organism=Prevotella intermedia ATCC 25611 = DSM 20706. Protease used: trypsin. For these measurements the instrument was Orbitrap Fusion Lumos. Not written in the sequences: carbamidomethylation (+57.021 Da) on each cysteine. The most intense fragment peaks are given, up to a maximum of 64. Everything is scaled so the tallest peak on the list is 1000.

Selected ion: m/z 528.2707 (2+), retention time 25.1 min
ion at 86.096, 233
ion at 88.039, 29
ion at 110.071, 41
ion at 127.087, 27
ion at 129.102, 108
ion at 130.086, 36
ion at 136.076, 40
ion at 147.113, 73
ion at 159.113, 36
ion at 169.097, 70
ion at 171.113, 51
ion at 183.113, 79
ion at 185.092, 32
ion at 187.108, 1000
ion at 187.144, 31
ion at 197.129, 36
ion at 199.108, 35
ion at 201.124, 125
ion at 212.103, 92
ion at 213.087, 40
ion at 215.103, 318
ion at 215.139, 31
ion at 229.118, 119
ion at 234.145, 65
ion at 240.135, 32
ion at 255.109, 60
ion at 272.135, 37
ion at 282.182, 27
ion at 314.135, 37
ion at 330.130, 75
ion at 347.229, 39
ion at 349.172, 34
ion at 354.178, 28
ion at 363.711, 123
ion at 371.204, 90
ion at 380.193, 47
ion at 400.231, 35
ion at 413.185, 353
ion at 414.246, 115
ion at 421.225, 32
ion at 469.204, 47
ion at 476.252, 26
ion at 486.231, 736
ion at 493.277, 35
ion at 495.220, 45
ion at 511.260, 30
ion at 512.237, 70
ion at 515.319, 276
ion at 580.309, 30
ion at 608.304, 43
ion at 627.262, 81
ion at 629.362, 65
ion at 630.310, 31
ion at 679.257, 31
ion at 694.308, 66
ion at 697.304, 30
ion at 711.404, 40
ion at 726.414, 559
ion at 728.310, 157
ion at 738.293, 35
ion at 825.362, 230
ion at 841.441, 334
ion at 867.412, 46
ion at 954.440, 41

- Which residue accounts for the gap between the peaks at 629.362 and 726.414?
  A residue mass of 97.053, that of proline (P), matches the observed gap of 97.052.

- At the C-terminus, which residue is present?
  Residue: lysine (K).

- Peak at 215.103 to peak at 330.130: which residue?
  gap=115.027; residue=aspartate (D); residue mass=115.027

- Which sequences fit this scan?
  DVDPNPALSK
Probability correct: 99%
Also possible: none found

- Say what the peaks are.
  m/z 187.108: a2+
m/z 726.414: y7+
m/z 841.441: y8+
m/z 215.103: b2+
m/z 515.319: y5+
m/z 86.096: imm(L/I)
m/z 201.124: LS internal
m/z 363.711: y7++
m/z 129.102: y1-H2O+
m/z 212.103: PN internal
m/z 183.113: LS-H2O internal
m/z 330.130: b3+
m/z 147.113: y1+
m/z 169.097: PA internal
m/z 234.145: y2+
m/z 629.362: y6+
m/z 380.193: PNPA internal
m/z 213.087: DP internal
m/z 347.229: y3+
m/z 130.086: y1-NH3+
m/z 493.277: PNPAL internal
m/z 421.225: y8++
m/z 185.092: DP-CO internal
m/z 580.309: PNPALS internal
m/z 88.039: a1+
m/z 282.182: PAL internal
Apparently also in the isolation window: LDPTDYSDK/2 at m/z 527.24, with b2+ 229.118, y3+ 349.172, y4+ 512.237, y5+ 627.262, y6+ 728.310, y7+ 825.362